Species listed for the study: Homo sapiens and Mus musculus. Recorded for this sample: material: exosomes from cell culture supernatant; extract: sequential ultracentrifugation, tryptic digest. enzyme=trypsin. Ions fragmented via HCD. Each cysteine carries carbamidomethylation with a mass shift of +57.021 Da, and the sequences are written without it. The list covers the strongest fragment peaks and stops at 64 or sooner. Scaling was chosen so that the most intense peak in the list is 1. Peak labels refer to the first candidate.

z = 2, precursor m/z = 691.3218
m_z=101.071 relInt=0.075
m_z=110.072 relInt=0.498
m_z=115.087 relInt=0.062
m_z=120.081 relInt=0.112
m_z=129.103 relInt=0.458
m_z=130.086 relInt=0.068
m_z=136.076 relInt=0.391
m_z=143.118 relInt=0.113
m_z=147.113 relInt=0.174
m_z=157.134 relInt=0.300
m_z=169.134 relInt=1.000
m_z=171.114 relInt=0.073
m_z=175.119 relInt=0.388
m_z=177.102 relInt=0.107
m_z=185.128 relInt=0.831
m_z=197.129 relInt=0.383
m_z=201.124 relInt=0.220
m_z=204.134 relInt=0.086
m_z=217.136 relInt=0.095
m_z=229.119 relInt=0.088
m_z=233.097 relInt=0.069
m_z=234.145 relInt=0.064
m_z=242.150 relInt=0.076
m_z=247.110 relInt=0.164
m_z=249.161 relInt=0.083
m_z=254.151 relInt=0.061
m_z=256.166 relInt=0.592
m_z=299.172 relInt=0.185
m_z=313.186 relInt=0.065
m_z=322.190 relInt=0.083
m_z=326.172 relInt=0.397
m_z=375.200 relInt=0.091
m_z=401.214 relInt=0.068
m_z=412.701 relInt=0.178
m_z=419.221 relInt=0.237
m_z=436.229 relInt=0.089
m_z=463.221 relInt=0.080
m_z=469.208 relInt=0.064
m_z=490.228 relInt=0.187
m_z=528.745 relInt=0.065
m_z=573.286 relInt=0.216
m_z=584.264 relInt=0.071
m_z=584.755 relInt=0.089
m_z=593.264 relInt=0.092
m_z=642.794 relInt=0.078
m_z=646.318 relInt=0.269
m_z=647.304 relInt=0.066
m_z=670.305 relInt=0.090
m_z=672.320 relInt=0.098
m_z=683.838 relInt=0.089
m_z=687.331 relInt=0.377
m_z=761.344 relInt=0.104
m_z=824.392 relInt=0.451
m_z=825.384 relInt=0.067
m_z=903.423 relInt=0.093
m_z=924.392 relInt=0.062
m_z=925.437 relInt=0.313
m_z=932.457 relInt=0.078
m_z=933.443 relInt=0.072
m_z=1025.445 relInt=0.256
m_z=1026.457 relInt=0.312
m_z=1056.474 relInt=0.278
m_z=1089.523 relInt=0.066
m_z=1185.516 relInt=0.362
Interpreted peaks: y1 +R = 175.12; y2 +F = 322.19; y3 +N = 436.23; y4 +H = 573.29; y5 +N = 687.33; y6 +H = 824.39; y6^2 = 412.70; y7 +T = 925.44; y7^2 = 463.22; y8 +M = 1056.47; y8^2 = 528.75; y9 +E = 1185.52; y9^2 = 593.26; y10^2 +V = 642.79; b2 +PV = 197.13; b3 +E = 326.17; y5-17 = 670.31; y9-18^2 = 584.26; y9-17^2 = 584.76; a2 = 169.13; internal VE-28 = 201.12; internal VE = 229.12; internal MT = 233.10; Imm-H = 110.07; Imm-F = 120.08
Leading candidate: PVEMTHNHNFR, probability 99%
Modifications: none
Calculated mass: 1380.6357 Da
Error: -4.8 ppm
Intensity explained: 49%
Neutral mass: 1380.629 Da
Specificity: one end was not made by the enzyme
Order not fixed by the main ion series: none